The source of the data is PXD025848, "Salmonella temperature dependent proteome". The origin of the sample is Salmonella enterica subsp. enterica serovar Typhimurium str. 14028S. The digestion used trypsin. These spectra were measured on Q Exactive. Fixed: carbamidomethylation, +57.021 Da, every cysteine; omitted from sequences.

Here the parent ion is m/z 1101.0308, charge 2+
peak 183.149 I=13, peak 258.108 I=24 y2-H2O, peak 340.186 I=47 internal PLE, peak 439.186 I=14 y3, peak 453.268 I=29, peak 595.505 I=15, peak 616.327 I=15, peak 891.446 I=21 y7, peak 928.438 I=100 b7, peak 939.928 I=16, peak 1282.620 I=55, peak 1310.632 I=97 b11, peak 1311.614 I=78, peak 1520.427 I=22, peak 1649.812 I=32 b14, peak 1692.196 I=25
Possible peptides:
- RFTFFNDPDGLPLELYEQ - 60%
- another sequence or form - 40%